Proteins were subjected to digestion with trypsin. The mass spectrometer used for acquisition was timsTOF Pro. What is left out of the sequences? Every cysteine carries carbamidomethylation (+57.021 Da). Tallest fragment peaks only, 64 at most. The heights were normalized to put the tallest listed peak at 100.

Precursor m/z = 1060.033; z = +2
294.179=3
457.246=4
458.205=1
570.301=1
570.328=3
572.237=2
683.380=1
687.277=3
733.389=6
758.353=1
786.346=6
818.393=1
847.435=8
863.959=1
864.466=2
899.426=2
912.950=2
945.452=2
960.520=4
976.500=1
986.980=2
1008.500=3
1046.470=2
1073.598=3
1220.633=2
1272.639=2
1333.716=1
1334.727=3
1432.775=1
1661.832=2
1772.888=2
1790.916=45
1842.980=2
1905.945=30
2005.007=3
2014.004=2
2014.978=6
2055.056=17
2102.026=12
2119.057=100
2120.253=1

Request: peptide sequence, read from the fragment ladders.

Precursor record: m/z 1060.033 | charge 2+ | neutral mass 2118.051 Da.

y ladder as read from the C-terminus, with water plus a proton (19.018) as the base:
y2 294.179: +275.161 = perhaps F + K (order unknown)
y3 457.246: +163.067 = Y
y4 570.328: +113.082 = L/I
y5 733.389: +163.061 = Y
y6 847.435: +114.046 = N
y7 960.520: +113.085 = L/I
y8 1073.598: +113.078 = L/I
y9 1220.633: +147.035 = M(+15.99)
y10 1333.716: +113.083 = L/I
y11 1432.775: +99.059 = V
y(n) 1790.916: +358.141 = a stretch of undetermined residues
y(n) 1905.945: +115.029 = D
y(n) 2005.007: +99.062 = V
Delta (MH+ - last y): 114.05 = N

Here is the b series, read from the N-terminus and starting from a proton (1.007):
b(n) 687.277: +686.270 = a stretch of undetermined residues
b(n) 786.346: +99.069 = V
b(n) 899.426: +113.080 = L/I
b(n) 1046.470: +147.044 = M(+15.99)
b(n) 1272.639: +226.169 = a gap consistent with L/I + L/I

The steps fix NVD[358.141 Da]VLM(ox)LLNYLY[275.161 Da], where a mass stands for residues that they leave open. Mass does not tell L from I, so L stands for either.

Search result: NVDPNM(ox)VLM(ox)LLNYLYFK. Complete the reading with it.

358.141 Da is PNM(ox), whose residues add up to 358.131.
275.161 Da is FK, whose residues add up to 275.163.
Whole peptide: calculated 2118.053 Da, measured 2118.051.

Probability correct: 99%
Ion assignments:
294.179	y2
457.246	y3
570.328	y4
733.389	y5
847.435	y6
960.520	y7
1073.598	y8
1220.633	y9
1333.716	y10
1432.775	y11
1790.916	y14
1905.945	y15
2005.007	y16
687.277	b6
786.346	b7
899.426	b8
1046.470	b9
1272.639	b11
758.353	a7
2119.057	parent
458.205	internal PNM(ox)V